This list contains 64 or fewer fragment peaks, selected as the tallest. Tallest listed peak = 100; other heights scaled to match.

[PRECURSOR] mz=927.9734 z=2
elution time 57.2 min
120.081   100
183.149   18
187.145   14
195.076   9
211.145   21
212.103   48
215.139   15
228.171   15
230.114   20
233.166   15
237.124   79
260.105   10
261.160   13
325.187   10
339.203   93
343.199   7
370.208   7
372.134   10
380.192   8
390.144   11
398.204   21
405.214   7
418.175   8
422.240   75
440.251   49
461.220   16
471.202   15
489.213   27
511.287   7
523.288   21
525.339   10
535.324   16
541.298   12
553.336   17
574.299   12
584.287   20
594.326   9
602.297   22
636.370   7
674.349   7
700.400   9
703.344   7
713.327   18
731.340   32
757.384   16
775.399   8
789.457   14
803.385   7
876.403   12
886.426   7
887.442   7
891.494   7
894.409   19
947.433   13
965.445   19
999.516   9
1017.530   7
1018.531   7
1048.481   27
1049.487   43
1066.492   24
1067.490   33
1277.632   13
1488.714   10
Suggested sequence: AGTC(cam)VLEYATPLQTLFA [confident]
PTMs: carbamidomethylation on C4; Elemental formula: C84H131N19O26S; Explained intensity: 68%; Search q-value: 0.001; From protein: Stimulator of interferon genes protein (STING1, Q86WV6); Organism: Homo sapiens; Neutral mass: 1853.932 Da
Labelled peaks: 120.08 = immonium F; 183.15 = PL-CO internal; 187.15 = TL-CO internal; 211.15 = PL internal; 212.10 = b3-H2O; 215.14 = TL internal; 230.11 = b3; 233.17 = LF-CO internal; 237.12 = y2; 260.11 = C(cam)V internal; 261.16 = LF internal; 325.19 = LQT-H2O internal; 339.20 = PLQ internal; 343.20 = LQT internal; 372.13 = b4-H2O; 390.14 = b4; 418.18 = GTC(cam)V internal; 440.25 = TPLQ internal; 461.22 = a5; 471.20 = b5-H2O; 489.21 = b5; 553.34 = PLQTL internal; 574.30 = a6; 584.29 = b6-H2O; 602.30 = b6; 700.40 = PLQTLF internal; 703.34 = a7; 713.33 = b7-H2O; 731.34 = b7; 789.46 = y7; 894.41 = b8; 947.43 = b9-H2O; 965.45 = b9; 1048.48 = b10-H2O; 1066.49 = b10; 1488.71 = b14-NH3

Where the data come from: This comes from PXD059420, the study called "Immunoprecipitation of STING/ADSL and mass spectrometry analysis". The sample was prepared from Homo sapiens. Recorded for this sample: strain: BT-549; material: cells; genotype: Flag-STING expression; treatment: anti-Flag immunoprecipitation. Digested with trypsin. The instrument was LTQ Orbitrap Elite, and the fragmentation method was HCD.